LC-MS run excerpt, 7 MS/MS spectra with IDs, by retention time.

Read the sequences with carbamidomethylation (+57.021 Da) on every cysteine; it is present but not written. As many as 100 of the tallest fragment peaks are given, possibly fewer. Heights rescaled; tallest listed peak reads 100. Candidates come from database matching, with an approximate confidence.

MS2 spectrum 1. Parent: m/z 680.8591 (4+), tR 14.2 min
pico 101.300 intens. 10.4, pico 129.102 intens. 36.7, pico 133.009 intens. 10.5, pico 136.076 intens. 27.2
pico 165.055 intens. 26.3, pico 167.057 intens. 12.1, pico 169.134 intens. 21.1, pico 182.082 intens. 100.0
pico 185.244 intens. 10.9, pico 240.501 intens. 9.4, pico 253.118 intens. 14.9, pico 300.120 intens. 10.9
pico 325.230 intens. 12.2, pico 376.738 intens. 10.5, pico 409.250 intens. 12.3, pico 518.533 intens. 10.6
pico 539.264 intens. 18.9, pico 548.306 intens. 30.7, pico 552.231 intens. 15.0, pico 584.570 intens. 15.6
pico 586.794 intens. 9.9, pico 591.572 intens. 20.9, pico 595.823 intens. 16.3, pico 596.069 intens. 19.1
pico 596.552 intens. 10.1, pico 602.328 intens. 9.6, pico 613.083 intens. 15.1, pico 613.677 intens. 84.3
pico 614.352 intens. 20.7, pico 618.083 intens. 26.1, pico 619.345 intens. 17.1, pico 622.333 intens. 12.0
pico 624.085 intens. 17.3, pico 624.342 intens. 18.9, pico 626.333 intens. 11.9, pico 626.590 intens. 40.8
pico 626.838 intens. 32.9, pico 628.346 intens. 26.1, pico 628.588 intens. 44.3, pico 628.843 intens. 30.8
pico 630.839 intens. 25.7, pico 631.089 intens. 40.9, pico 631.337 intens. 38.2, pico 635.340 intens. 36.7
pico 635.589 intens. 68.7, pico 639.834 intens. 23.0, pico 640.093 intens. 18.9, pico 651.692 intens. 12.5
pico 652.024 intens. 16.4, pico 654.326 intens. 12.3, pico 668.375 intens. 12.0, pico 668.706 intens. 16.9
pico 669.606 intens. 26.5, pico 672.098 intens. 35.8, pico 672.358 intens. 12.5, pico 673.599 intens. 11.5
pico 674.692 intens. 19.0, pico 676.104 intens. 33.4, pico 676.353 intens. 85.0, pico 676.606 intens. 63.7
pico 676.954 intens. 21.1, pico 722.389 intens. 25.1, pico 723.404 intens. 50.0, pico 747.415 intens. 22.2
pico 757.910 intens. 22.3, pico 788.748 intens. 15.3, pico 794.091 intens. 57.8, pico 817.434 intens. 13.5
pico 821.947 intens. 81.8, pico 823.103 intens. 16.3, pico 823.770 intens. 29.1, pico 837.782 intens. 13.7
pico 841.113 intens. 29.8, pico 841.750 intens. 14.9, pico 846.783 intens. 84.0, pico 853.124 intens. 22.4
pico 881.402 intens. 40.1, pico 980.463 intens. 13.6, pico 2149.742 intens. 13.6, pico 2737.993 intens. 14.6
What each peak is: y1 +Y at 182.082 | y2 +A at 253.118 | y5 +PDS at 552.231 | y8 +NSK at 881.402 | y9 +V at 980.463 | y10²⁺ +P at 539.264 | y18³⁺ at 668.375 | y22⁴⁺ at 626.590 | b12²⁺ at 722.389 | b13²⁺ +A at 757.910 | b14²⁺ +K at 821.947 | b14³⁺ at 548.306 | b16³⁺ +PV at 613.677 | b17³⁺ +N at 651.692 | b19³⁺ +SK at 723.404 | b21³⁺ +PD at 794.091 | b22³⁺ +S at 823.103 | b23³⁺ +A at 846.783 | precursor-H2O⁴⁺ at 676.104 | precursor-NH3⁴⁺ at 676.353 | int(PDS) at 300.120 | Y immonium at 136.076 | y22⁴⁺ isotope at 626.838 | b17³⁺ isotope at 652.024 | y18³⁺ isotope at 668.706 | precursor-NH3⁴⁺ isotope at 676.606
Putative IDs:
1. SESRQEKSNRIKAKPVNSKPDSAY selected as M+1 | 90%
Calculated mass: 2718.4049 Da
Share of listed intensity explained: 48%
Bonds covered: 12 of 23
Protein match: Fatty acid CoA ligase Acsl3 (ACSL3, O95573)
Species: Homo sapiens

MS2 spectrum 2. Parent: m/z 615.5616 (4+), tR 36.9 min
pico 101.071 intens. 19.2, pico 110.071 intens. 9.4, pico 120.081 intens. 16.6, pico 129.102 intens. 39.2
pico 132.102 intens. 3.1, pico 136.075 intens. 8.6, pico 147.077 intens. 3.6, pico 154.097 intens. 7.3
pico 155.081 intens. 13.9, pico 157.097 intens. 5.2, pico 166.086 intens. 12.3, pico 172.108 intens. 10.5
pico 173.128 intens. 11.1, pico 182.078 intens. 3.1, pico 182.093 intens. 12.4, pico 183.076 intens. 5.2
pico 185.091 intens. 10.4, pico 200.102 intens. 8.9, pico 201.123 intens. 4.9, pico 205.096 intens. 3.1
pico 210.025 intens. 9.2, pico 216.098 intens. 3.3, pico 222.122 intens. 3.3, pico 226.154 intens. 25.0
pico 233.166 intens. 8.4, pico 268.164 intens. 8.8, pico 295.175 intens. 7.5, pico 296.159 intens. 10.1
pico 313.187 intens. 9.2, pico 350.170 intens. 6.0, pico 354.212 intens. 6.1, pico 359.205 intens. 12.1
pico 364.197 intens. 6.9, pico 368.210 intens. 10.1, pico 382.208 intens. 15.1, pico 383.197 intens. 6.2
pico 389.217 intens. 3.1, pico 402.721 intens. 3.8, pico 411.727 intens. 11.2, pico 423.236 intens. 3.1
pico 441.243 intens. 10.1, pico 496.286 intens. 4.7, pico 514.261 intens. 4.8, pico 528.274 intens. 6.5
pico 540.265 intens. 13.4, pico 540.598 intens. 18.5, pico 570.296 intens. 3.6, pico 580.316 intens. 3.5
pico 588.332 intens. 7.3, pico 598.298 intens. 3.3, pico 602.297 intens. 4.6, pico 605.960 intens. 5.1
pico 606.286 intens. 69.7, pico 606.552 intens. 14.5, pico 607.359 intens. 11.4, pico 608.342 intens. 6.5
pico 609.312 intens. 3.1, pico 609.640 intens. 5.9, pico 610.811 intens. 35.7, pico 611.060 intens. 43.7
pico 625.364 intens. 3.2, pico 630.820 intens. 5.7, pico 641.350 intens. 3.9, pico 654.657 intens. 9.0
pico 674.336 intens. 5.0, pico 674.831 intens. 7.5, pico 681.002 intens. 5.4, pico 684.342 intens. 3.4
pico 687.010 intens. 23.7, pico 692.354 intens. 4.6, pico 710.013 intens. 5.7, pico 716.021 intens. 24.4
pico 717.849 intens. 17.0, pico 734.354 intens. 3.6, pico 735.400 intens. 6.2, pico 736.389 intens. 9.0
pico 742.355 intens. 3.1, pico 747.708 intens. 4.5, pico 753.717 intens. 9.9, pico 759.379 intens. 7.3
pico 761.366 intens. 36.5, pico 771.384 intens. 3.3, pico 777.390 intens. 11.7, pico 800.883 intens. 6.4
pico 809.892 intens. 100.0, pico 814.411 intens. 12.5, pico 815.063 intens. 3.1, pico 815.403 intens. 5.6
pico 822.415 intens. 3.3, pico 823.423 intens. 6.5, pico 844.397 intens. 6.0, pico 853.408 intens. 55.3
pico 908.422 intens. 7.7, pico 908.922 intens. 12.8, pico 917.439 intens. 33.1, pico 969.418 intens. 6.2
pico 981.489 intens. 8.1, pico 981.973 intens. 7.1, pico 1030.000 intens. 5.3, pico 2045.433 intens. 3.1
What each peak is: y1 +F at 166.086 | y3 +PS at 350.170 | y7 at 777.390 | y11²⁺ at 630.820 | y12²⁺ +S at 674.336 | y13²⁺ +S at 717.849 | y14²⁺ +S at 761.366 | y15²⁺ +P at 809.892 | y15³⁺ at 540.265 | y16²⁺ +S at 853.408 | y17²⁺ +Q at 917.439 | y18²⁺ +K at 981.489 | y18³⁺ at 654.657 | y19³⁺ +P at 687.010 | y20³⁺ +S at 716.021 | y21³⁺ +I at 753.717 | b2 +QA at 200.102 | b3 +I at 313.187 | b6 +SPK at 625.364 | y7-H2O at 759.379 | y15-H2O²⁺ at 800.883 | y16-H2O²⁺ at 844.397 | y17-NH3²⁺ at 908.922 | b2-H2O at 182.093 | b2-NH3 at 183.076 | b3-H2O at 295.175 | b3-NH3 at 296.159 | b4-H2O at 382.208 | b6-H2O at 607.359 | b6-NH3 at 608.342 | b7-H2O²⁺ at 368.210 | b8-NH3 at 823.423 | b8-H2O²⁺ at 411.727 | a1 at 101.071 | a2 at 172.108 | precursor-H2O⁴⁺ at 610.811 | precursor-NH3⁴⁺ at 611.060 | int(SP-CO) at 157.097 | int(IS-CO) at 173.128 | int(SP) at 185.091 | int(IS) at 201.123 | int(QS) at 216.098 | int(PK) at 226.154 | int(PKQ) at 354.212 | int(SPKQ) at 441.243 | F immonium at 120.081 | y15³⁺ isotope at 540.598 | y12²⁺ isotope at 674.831
Putative IDs:
1. QAISPKQSPSSSPTRERSPSPSF selected as M+1 | 99%
Calculated mass: 2457.2248 Da
Share of listed intensity explained: 65%
Bonds covered: 14 of 22
Protein match: Choline-phosphate cytidylyltransferase A (PCYT1A, P49585)
Species: Homo sapiens

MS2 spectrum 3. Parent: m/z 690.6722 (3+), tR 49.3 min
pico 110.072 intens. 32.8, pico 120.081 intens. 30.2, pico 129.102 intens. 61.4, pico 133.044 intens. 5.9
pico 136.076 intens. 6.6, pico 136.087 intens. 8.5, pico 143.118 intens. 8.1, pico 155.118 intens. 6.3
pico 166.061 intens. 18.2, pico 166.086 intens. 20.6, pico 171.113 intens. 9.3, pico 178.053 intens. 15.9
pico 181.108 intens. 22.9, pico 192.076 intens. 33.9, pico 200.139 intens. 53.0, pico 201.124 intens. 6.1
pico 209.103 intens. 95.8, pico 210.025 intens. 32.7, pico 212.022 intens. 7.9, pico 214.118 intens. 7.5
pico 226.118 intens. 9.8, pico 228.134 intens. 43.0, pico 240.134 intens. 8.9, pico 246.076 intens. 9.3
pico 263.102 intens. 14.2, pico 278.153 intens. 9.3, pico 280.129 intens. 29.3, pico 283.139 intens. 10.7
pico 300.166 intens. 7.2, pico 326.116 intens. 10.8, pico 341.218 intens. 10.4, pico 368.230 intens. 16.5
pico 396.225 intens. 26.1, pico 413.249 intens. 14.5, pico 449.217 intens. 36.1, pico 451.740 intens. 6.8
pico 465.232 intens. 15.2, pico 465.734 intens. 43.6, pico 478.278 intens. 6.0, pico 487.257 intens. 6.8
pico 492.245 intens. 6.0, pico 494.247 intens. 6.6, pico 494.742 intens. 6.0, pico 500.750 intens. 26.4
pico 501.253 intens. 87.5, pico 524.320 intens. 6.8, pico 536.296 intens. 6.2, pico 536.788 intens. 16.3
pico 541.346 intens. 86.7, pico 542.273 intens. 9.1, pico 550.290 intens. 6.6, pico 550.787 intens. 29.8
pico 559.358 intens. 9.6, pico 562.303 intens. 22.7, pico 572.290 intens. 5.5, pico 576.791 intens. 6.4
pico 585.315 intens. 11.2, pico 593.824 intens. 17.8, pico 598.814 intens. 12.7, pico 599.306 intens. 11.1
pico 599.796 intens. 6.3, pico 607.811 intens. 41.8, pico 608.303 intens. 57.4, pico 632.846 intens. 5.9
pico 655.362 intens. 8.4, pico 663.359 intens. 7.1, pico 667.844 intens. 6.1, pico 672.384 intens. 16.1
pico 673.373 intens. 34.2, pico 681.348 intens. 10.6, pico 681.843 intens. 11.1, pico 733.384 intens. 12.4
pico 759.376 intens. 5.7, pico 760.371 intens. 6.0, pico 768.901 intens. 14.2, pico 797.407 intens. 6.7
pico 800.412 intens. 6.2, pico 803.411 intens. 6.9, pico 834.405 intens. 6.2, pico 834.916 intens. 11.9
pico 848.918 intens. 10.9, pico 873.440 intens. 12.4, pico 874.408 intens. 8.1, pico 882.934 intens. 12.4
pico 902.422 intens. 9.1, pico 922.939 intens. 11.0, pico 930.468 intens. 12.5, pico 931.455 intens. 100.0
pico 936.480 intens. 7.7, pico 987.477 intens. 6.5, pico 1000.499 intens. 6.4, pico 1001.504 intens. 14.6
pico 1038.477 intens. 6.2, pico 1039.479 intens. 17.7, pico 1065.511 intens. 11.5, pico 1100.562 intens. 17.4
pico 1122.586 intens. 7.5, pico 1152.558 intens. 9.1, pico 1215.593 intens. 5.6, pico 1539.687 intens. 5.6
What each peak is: y1 +F at 166.086 | y2 +C at 326.116 | y8 at 936.480 | y9 +E at 1065.511 | y13 at 1539.687 | y14²⁺ +K at 834.405 | y15²⁺ +P at 882.934 | y16²⁺ +P at 931.455 | b2 +AH at 209.103 | y15-NH3²⁺ at 874.408 | y16-NH3²⁺ at 922.939 | b9-H2O at 987.477 | b9-H2O²⁺ at 494.247 | b9-NH3²⁺ at 494.742 | a2 at 181.108 | H immonium at 110.072 | F immonium at 120.081 | C(cam) immonium at 133.044
Putative IDs:
1. AHPPKSCQVENGRVIACF | 90%
Calculated mass: 2068.9935 Da
Mass error: +0.6 ppm
Share of listed intensity explained: 22%
Bonds covered: 8 of 17
Protein match: Muscleblind-like protein 2 (MBNL2, Q5VZF2)
Species: Homo sapiens

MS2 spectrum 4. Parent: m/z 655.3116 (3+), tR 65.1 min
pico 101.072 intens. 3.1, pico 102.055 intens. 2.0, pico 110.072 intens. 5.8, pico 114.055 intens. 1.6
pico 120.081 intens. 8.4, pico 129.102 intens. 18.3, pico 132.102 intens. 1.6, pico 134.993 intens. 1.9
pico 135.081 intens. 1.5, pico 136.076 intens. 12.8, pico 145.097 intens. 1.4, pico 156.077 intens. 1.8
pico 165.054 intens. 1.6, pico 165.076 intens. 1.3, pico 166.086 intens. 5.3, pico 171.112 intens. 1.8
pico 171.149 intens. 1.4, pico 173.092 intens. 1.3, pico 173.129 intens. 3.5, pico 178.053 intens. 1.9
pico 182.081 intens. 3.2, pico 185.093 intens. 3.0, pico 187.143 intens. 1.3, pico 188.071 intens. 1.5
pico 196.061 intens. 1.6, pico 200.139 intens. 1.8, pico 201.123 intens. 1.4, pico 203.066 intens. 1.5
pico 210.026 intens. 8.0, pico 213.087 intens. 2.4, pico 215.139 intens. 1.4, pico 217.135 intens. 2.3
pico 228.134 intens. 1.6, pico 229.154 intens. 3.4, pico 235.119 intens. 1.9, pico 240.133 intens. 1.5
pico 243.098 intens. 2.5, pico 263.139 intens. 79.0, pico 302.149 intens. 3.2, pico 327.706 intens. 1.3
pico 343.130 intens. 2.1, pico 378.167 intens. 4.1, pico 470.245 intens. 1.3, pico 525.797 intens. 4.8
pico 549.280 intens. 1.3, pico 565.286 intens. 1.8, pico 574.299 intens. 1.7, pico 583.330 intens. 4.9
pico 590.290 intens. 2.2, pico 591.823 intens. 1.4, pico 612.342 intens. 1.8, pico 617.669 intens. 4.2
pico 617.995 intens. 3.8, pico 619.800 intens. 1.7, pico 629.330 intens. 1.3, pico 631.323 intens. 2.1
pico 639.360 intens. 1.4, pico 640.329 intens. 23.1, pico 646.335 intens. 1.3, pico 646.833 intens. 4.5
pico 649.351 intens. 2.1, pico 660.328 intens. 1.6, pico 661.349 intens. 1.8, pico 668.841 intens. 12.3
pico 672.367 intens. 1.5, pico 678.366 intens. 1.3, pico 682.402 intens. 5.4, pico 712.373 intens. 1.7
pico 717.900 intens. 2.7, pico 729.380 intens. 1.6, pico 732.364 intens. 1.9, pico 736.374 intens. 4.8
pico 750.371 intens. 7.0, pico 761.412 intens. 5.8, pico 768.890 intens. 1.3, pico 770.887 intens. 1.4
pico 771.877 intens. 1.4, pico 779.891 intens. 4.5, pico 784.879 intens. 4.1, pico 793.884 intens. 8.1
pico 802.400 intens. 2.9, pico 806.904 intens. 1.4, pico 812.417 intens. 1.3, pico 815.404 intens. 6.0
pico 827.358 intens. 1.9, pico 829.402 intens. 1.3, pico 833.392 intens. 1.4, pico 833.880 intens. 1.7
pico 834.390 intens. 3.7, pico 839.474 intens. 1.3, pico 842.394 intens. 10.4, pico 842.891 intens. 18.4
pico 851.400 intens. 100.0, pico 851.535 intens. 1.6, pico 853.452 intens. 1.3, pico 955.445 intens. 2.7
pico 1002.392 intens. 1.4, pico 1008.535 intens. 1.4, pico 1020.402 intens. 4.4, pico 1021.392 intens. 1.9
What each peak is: y1 +F at 166.086 | y2 +P at 263.139 | y3 +D at 378.167 | b4 at 470.245 | b5 +L at 583.330 | b6 +V at 682.402 | b9²⁺ +PRD at 525.797 | b11²⁺ +NN[+0.9840] at 640.329 | b12²⁺ +G at 668.841 | b13²⁺ +Y at 750.371 | b14²⁺ +S at 793.884 | b15²⁺ +D at 851.400 | b10-NH3²⁺ at 574.299 | b11-H2O²⁺ at 631.323 | b12-NH3²⁺ at 660.328 | b14-H2O²⁺ at 784.879 | b15-H2O²⁺ at 842.394 | b15-NH3²⁺ at 842.891 | a1 at 101.072 | int(DP-CO) at 185.093 | int(NL-CO) at 200.139 | int(SD) at 203.066 | int(DP) at 213.087 | int(NL) at 228.134 | F immonium at 120.081 | Y immonium at 136.076
Putative IDs:
1. QARNLVPRDNN[+0.9840]GYSDPF | 85%
2. QARNLVPRDN[+0.9840]NGYSDPF | 10%
Calculated mass: 1962.9184 Da
Mass error: -2.8 ppm
Share of listed intensity explained: 64%
Bonds covered: 10 of 16
Protein match: Protein piccolo (PCLO, Q9Y6V0)
Species: Homo sapiens

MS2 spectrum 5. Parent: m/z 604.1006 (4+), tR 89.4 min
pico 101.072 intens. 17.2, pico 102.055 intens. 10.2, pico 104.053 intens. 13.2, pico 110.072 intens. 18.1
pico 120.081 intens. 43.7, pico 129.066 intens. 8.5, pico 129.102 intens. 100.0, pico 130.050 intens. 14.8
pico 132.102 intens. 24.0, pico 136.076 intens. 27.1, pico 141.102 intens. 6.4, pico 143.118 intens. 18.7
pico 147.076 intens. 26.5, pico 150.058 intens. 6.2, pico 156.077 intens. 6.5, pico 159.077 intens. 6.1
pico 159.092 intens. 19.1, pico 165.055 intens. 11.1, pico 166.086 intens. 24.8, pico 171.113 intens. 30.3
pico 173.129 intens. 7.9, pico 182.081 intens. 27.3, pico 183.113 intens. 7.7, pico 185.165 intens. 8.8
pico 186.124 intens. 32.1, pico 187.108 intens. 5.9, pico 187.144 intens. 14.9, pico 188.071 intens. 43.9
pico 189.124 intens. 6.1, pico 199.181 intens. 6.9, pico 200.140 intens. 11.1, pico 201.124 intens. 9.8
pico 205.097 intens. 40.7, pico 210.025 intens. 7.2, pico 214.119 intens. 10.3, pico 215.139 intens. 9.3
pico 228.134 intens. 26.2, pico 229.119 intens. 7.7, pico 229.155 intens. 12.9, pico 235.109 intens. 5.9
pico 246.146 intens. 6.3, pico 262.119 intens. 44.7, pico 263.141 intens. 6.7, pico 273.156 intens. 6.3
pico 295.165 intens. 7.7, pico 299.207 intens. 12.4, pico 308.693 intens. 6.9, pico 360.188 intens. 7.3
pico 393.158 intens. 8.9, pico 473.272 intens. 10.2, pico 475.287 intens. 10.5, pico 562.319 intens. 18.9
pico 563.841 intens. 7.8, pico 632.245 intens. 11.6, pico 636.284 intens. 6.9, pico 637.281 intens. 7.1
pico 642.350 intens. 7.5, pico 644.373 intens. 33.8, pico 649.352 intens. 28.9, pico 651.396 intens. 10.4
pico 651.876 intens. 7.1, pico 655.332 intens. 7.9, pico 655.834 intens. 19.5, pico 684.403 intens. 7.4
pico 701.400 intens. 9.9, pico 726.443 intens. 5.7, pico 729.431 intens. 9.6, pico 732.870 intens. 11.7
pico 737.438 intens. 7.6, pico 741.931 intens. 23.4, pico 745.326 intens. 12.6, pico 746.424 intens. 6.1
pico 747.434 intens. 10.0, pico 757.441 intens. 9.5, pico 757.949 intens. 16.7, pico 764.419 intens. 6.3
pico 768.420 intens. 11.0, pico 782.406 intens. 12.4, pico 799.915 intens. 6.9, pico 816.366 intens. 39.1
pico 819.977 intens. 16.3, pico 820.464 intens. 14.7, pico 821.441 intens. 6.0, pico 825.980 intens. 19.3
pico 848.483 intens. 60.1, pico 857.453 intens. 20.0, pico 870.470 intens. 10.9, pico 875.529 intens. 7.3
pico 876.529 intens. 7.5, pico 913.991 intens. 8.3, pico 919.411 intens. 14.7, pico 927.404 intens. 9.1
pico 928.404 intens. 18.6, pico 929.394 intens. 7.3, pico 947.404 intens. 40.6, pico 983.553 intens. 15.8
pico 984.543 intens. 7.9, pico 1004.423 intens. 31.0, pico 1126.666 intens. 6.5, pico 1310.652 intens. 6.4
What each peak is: y1 +L at 132.102 | y5 at 475.287 | y6 +S at 562.319 | y7 +S at 649.352 | b2 +TL at 215.139 | b5²⁺ +SRS at 273.156 | b6 +V at 644.373 | b8 +PE at 870.470 | b9 +L at 983.553 | b16²⁺ at 825.980 | y4-NH3²⁺ at 201.124 | a2 at 187.144 | E immonium at 102.055
Putative IDs:
1. TLSRSVPELKVGIVGNLSSGKSAL selected as M+1 | 90%
Calculated mass: 2411.3748 Da
Share of listed intensity explained: 14%
Bonds covered: 10 of 23
Protein match: Arf-GAP with GTPase, ANK repeat and PH domain-containing protein 3 (AGAP3, Q96P47)
Species: Homo sapiens

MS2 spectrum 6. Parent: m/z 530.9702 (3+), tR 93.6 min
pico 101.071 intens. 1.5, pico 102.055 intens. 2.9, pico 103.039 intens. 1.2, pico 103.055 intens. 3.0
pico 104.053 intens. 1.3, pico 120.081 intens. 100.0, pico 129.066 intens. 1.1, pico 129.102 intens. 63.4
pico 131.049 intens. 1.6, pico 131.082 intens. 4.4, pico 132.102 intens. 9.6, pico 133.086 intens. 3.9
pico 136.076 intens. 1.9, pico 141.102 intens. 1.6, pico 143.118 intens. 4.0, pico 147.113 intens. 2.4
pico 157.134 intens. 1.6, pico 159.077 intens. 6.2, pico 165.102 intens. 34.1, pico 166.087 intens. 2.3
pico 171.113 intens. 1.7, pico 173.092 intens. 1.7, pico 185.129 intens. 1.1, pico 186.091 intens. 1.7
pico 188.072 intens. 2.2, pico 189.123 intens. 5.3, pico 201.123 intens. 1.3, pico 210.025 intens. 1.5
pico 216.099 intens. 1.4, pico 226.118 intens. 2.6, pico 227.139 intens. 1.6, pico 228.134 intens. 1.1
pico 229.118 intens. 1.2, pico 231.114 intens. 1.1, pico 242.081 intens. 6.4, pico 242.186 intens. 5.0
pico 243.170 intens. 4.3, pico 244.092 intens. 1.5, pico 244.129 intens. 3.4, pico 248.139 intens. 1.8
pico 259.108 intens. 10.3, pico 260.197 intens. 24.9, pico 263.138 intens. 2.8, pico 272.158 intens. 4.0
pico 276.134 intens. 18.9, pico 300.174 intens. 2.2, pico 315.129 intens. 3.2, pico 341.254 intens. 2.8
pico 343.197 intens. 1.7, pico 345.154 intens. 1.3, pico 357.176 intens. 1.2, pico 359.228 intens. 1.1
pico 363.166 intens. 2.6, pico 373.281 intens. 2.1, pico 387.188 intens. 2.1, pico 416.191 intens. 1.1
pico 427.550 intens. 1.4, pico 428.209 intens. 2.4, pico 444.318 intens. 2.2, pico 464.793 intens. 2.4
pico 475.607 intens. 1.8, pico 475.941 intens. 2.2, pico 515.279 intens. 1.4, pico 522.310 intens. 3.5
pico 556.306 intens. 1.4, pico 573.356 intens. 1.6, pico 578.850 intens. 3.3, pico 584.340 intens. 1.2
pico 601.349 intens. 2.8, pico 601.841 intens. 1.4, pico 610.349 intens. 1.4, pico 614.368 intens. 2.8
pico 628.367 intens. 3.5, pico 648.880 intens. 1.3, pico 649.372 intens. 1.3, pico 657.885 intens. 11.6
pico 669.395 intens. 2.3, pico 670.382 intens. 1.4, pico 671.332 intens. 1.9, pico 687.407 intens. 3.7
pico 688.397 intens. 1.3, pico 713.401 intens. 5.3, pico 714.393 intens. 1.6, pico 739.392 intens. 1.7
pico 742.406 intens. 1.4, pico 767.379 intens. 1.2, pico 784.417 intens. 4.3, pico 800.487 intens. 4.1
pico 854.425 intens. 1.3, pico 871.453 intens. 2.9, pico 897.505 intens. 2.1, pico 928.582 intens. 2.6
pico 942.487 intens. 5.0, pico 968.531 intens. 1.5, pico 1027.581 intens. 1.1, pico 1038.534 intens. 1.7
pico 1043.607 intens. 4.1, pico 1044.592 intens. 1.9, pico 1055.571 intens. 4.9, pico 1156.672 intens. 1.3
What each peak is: y1 +L at 132.102 | y2 +K at 260.197 | y3 +I at 373.281 | y4 +A at 444.318 | y5 +E at 573.356 | y6 +N at 687.407 | y7 +L at 800.487 | y8 +K at 928.582 | y8²⁺ at 464.793 | y9 +D at 1043.607 | y9²⁺ at 522.310 | y10²⁺ +L at 578.850 | y11²⁺ +A at 614.368 | y12²⁺ +S at 657.885 | b2 +FQ at 276.134 | b3 +S at 363.166 | y2-H2O at 242.186 | y2-NH3 at 243.170 | y6-H2O at 669.395 | y6-NH3 at 670.382 | y12-H2O²⁺ at 648.880 | y12-NH3²⁺ at 649.372 | y13-NH3²⁺ at 713.401 | b2-NH3 at 259.108 | b3-H2O at 345.154 | b4-H2O at 416.191 | a2 at 248.139 | int(SA-CO) at 131.082 | int(AL-CO) at 157.134 | int(SA) at 159.077 | int(AL) at 185.129 | int(LD-CO) at 201.123 | int(QS) at 216.099 | int(LN) at 228.134 | int(LD) at 229.118 | int(NE) at 244.092 | int(DK) at 244.129 | int(SAL) at 272.158 | int(NEA) at 315.129 | int(LNE) at 357.176 | int(SALD) at 387.188 | Q immonium at 101.071 | E immonium at 102.055 | F immonium at 120.081
Putative IDs:
1. FQSALDKLNEAIKL selected as M+1 | 99%
Calculated mass: 1588.8825 Da
Share of listed intensity explained: 56%
Bonds covered: 12 of 13
Protein match: Tyrosine-protein phosphatase non-receptor type 23 (PTPN23, Q9H3S7)
Species: Homo sapiens

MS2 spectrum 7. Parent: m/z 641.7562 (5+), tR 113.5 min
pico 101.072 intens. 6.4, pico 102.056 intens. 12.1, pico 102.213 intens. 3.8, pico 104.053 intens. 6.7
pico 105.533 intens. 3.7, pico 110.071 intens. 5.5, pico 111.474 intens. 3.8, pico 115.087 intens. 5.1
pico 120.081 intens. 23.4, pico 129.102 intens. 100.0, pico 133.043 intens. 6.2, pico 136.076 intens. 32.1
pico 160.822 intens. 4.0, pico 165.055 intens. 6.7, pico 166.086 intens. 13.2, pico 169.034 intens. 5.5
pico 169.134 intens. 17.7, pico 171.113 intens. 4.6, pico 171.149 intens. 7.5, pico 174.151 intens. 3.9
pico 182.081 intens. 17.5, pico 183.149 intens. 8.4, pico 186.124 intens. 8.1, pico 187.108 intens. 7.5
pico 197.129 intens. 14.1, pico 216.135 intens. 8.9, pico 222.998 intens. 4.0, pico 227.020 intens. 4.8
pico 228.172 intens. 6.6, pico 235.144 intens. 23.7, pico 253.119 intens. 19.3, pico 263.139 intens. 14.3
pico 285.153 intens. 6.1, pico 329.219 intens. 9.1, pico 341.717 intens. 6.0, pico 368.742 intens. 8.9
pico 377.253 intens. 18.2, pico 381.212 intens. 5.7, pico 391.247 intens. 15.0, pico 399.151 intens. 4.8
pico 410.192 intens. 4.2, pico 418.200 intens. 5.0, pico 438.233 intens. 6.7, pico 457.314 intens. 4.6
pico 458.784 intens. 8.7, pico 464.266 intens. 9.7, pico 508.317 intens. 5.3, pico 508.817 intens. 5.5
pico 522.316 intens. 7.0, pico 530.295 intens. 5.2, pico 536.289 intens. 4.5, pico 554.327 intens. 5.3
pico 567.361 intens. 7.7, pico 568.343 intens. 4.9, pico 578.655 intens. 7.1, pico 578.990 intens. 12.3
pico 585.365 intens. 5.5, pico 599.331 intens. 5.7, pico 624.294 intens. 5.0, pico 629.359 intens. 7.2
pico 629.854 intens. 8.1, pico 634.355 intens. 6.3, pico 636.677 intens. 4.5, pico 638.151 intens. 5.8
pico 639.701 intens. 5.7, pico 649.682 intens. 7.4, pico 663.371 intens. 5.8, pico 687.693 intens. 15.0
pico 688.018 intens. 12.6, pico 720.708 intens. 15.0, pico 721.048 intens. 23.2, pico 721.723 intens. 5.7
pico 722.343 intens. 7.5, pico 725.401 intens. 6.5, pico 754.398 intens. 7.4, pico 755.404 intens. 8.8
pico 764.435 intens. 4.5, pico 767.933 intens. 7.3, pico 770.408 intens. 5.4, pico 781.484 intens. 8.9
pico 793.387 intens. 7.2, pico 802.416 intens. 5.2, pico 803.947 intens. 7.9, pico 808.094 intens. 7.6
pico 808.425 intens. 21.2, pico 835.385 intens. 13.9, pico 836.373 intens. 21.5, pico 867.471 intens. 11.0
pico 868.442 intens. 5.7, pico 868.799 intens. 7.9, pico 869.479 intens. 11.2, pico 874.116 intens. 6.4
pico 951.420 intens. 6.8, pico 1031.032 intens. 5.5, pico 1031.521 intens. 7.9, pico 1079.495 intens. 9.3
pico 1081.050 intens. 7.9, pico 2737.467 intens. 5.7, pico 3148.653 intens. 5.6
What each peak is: y1 +F at 166.086 | y2 +S at 253.119 | y3 +K at 381.212 | y4 +G at 438.233 | y6 +AN[+0.9840] at 624.294 | y8 +PD at 836.373 | y9 +D at 951.420 | y10 +K at 1079.495 | y19³⁺ at 649.682 | y20²⁺ +D at 1031.521 | y20³⁺ at 688.018 | y21²⁺ +V at 1081.050 | y21³⁺ at 721.048 | y23³⁺ +YV at 808.425 | b3 +KTV at 329.219 | b4 +K at 457.314 | b5 +Q at 585.365 | b6²⁺ +P at 341.717 | b7 +V at 781.484 | b7²⁺ at 391.247 | b9²⁺ +YV at 522.316 | b11²⁺ +VD at 629.359 | b5-H2O at 567.361 | b5-NH3 at 568.343 | b8-NH3²⁺ at 464.266 | precursor-NH3⁵⁺ at 638.151 | int(VNA) at 285.153 | int(DPDA) at 399.151 | Q immonium at 101.072 | F immonium at 120.081 | Y immonium at 136.076
Putative IDs:
1. KTVKQPVYVVDVSKGIVNAVKDPDAN[+0.9840]GKSF selected as M+1 | 85%
Calculated mass: 3202.7238 Da
Share of listed intensity explained: 35%
Bonds covered: 16 of 29
Protein match: NADH dehydrogenase [ubiquinone] 1 alpha subcomplex subunit 9, mitochondrial (NDUFA9, Q16795)
Species: Homo sapiens

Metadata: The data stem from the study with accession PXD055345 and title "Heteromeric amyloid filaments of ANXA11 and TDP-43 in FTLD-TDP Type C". The sample originates from Homo sapiens. Sample conditions: material: prefrontal cortex, sarkosyl-insoluble filament extract; clinical group: FTLD-TDP type C; extract: sarkosyl-insoluble, chymotrypsin digest; fraction: 3. Digested with chymotrypsin. Instrument and fragmentation method: Q Exactive Plus, HCD.